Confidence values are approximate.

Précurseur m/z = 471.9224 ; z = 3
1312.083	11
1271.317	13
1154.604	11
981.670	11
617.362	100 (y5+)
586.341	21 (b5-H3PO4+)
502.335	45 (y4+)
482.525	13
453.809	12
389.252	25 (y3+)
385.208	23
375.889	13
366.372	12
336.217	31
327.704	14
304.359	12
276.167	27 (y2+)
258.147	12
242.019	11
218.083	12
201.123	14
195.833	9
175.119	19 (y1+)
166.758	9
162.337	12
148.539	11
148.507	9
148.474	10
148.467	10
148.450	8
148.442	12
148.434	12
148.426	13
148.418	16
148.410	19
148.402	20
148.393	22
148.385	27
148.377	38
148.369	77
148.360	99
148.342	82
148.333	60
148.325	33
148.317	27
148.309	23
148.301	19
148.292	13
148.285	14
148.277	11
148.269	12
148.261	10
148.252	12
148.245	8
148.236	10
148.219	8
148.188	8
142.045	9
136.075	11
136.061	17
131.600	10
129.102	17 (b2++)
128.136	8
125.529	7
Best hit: KKM(+15.99)S(+79.97)LIDLLTR
Assignment confidence: 99%
Mods: oxidation on M3 and phosphorylation on S4
Formula: C58H109N16O20PS
Calculated mass: 1412.7462 Da
Precursor error: -0.6 ppm
Backbone bonds with an ion: 6 of 10
Measured neutral mass: 1412.745 Da
Residues the ladder does not order: M3-I6

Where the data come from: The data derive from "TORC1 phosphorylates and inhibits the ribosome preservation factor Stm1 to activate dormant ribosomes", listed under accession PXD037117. Species in the dataset: Saccharomyces cerevisiae and Homo sapiens. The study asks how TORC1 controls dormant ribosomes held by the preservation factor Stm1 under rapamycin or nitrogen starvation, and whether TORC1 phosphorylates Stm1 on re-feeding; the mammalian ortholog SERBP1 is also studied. Sample details: extract: phosphopeptides (Fe(III)-IMAC enrichment). These spectra were measured on Orbitrap Fusion Lumos.